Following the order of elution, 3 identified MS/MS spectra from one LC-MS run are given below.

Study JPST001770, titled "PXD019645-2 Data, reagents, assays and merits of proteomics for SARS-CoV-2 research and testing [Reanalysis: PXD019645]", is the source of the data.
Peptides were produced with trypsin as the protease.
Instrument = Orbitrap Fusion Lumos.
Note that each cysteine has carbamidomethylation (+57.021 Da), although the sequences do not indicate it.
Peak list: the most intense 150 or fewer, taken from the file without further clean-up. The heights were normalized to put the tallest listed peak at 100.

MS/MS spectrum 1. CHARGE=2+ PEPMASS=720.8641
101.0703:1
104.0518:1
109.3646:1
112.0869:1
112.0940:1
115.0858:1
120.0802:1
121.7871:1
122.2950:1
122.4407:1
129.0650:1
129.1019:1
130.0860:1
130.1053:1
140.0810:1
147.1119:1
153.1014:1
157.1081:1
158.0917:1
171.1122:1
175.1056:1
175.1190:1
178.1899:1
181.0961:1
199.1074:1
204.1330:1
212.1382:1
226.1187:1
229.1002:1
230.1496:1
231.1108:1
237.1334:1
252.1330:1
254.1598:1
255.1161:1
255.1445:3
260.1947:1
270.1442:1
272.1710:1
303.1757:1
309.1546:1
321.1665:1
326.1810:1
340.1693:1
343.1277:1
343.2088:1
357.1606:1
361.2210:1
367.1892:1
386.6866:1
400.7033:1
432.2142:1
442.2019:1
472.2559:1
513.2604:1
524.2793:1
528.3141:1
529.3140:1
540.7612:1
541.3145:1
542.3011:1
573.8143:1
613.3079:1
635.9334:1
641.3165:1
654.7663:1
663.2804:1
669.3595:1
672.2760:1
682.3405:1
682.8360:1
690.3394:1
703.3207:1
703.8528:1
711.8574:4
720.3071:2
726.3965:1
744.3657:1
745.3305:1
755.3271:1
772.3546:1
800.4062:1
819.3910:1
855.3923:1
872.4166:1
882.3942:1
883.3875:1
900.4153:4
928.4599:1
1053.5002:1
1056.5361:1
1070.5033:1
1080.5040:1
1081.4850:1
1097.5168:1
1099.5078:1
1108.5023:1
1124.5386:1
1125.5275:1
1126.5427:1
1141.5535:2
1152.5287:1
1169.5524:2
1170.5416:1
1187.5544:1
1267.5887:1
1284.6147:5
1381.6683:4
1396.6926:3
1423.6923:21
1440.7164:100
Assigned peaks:
175.1190	y1 +R
272.1710	y2 +P
343.2088	y3 +A
669.3595	y6 +QPT
800.4062	y7 +M
400.7033	y7(2+)
928.4599	y8 +Q
1187.5544	y10 +MQ
1284.6147	y11 +P
254.1598	b2 +RP
513.2604	b4 +MQ
641.3165	b5 +Q
772.3546	b6 +M
386.6866	b6(2+)
900.4153	b7 +Q
1169.5524	b10 +PTA
157.1081	y1-H2O
158.0917	y1-NH3
255.1445	y2-NH3
326.1810	y3-NH3
524.2793	y5-NH3
1170.5416	y10-NH3
1267.5887	y11-NH3
237.1334	b2-NH3
367.1892	b3-H2O
755.3271	b6-NH3
883.3875	b7-NH3
442.2019	b7-NH3(2+)
1080.5040	b9-H2O
1081.4850	b9-NH3
540.7612	b9-H2O(2+)
1152.5287	b10-NH3
744.3657	a6
872.4166	a7
1141.5535	a10
711.8574	precursor-H2O(2+)
1440.7164	precursor
101.0703	imm. Q
104.0518	imm. M
112.0869	imm. R-NH3
Candidate: RPMQQMQPTAPR
Confidence: 90%

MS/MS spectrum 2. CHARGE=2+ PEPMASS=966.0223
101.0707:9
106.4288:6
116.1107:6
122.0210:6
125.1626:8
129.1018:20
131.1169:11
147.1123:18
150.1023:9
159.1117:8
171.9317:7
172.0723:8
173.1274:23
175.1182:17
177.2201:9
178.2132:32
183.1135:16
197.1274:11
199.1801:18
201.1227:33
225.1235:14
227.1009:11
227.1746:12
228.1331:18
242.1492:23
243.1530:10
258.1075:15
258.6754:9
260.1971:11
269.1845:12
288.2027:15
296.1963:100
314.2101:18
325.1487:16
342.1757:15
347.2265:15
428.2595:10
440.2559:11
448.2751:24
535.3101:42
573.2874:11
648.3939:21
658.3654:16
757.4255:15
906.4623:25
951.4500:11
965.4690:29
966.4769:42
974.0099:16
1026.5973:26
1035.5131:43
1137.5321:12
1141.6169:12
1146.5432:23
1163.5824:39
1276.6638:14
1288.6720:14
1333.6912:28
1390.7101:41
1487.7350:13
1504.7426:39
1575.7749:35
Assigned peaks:
147.1123	y1 +K
260.1971	y2 +L
347.2265	y3 +S
448.2751	y4 +T
535.3101	y5 +S
648.3939	y6 +L
906.4623	y8 +EE
1035.5131	y9 +E
1163.5824	y10 +Q
1276.6638	y11 +L
1333.6912	y12 +G
1390.7101	y13 +G
1504.7426	y14 +N
201.1227	b2 +LS
314.2101	b3 +L
129.1018	y1-H2O
1146.5432	y10-NH3
573.2874	y10-H2O(2+)
1487.7350	y14-NH3
183.1135	b2-H2O
296.1963	b3-H2O
173.1274	a2
172.0723	internal-NG
199.1801	internal-LL-CO
227.1746	internal-LL
228.1331	internal-LN
242.1492	internal-LQ
258.1075	internal-QE
342.1757	internal-LNGG
101.0707	imm. Q
Candidate: LSLLNGGLQEEELSTSLK
Confidence: 99%

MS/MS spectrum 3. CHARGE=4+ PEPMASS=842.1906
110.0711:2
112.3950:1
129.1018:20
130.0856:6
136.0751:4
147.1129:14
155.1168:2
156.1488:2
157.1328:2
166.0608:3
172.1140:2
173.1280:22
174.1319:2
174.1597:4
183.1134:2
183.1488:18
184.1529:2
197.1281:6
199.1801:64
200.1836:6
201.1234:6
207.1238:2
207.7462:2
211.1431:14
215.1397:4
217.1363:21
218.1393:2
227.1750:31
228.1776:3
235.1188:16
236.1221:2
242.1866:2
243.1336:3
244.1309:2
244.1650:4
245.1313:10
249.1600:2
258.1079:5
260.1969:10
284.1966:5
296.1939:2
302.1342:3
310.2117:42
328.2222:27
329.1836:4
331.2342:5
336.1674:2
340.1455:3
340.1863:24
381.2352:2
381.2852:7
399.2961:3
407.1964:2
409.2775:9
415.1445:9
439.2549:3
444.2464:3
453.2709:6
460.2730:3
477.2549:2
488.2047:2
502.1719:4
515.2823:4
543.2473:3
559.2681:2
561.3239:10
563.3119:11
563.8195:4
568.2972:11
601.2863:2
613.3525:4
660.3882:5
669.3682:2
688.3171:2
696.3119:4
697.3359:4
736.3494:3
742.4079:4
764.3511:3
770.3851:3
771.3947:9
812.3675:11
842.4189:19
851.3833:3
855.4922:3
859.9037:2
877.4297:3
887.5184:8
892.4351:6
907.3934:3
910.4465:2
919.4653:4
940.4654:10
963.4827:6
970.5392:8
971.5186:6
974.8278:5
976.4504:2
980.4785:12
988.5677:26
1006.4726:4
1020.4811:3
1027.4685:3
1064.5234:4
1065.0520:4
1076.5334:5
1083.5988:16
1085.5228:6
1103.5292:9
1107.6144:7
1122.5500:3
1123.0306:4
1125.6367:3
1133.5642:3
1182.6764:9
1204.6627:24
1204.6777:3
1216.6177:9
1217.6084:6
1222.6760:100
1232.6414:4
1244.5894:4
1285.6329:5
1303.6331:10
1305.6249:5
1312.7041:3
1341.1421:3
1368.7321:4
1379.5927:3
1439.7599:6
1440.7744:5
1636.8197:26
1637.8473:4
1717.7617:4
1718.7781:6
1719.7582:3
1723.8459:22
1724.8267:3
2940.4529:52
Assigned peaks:
147.1129	y1 +K
260.1969	y2 +I
331.2342	y3 +A
460.2730	y4 +E
561.3239	y5 +T
660.3882	y6 +V
887.5184	y8 +NL
988.5677	y9 +T
1125.6367	y10 +H
563.3119	y10(2+)
1222.6760	y11 +P
770.3851	y14(2+) +SDD
1636.8197	y15 +P
1723.8459	y16 +S
910.4465	y24(3+)
980.4785	y26(3+) +PL
227.1750	b2 +LI
328.2222	b3 +T
129.1018	y1-H2O
130.0856	y1-NH3
242.1866	y2-H2O
1107.6144	y10-H2O
1204.6627	y11-H2O
310.2117	b3-H2O
409.2775	b4-H2O
199.1801	a2
173.1280	internal-TV-CO
183.1134	internal-TV-H2O
183.1488	internal-PL-CO
197.1281	internal-VP
201.1234	internal-TV
207.1238	internal-PH-CO
211.1431	internal-PL
215.1397	internal-IT
235.1188	internal-PH
243.1336	internal-LE
244.1309	internal-DK
302.1342	internal-TEA
329.1836	internal-TNL
336.1674	internal-PHT
340.1863	internal-PLE
415.1445	internal-PSDD
439.2549	internal-VPLE
453.2709	internal-PLEI
568.2972	internal-PLEID
697.3359	internal-PLEIDE
110.0711	imm. H
136.0751	imm. Y
174.1319	internal-TV-CO isotope
184.1529	internal-PL-CO isotope
200.1836	a2 isotope
228.1776	b2 isotope
236.1221	internal-PH isotope
Candidate: LITVPLEIDEDKYISPSDDPHTNLVTEAIK
Confidence: 99%